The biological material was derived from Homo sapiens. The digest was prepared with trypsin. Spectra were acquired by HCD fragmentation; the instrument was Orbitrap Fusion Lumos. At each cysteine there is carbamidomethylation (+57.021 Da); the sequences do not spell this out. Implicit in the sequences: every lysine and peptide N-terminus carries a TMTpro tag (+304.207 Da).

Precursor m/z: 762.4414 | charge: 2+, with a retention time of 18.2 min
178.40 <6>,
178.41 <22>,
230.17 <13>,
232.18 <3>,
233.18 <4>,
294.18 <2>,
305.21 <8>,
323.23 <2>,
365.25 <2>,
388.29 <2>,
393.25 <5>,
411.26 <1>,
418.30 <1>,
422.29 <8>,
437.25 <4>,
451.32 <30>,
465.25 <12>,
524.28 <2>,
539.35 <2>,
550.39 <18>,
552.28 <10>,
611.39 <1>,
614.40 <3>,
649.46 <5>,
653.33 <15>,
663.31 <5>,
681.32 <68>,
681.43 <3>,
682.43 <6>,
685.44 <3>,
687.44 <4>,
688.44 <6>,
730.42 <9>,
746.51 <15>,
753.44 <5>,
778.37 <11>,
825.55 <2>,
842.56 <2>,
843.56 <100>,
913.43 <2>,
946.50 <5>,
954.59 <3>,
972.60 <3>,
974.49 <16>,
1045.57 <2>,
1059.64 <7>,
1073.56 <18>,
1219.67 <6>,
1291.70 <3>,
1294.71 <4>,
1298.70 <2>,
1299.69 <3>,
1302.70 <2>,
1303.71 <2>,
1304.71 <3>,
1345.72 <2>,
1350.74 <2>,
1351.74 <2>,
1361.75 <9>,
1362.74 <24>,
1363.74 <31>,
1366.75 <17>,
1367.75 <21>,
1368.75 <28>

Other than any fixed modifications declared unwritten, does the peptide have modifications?
None to report.

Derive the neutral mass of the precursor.
Subtract 1.00728 from the m/z and multiply the result by 2: 1522.868 Da.

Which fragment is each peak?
{"843.56": "y5", "681.32": "b3", "451.32": "y1", "550.39": "y2", "1073.56": "b7", "974.49": "b6", "746.51": "y4", "653.33": "a3", "465.25": "b1", "778.37": "b4", "552.28": "b2", "422.29": "y5^2", "305.21": "intact tag", "1059.64": "y7", "393.25": "internal-PPVV", "663.31": "b3-18", "946.50": "a6", "649.46": "y3", "753.44": "p-18^2", "437.25": "a1", "972.60": "y6", "954.59": "y6-18", "294.18": "internal-PPV", "524.28": "a2", "1045.57": "a7"}

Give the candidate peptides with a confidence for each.
1. CSEPPVVK (0.99)

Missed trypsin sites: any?
The peptide contains none.

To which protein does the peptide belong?
Band 4.1-like protein 2 (EPB41L2, O43491), residues 867 to 874.

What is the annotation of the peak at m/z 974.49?
m/z 974.49 corresponds to b6, i.e. the first 6 residues (CSEPPV), charge 1+.

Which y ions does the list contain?
y1, y2, y3, y4, y5, y6 and y7.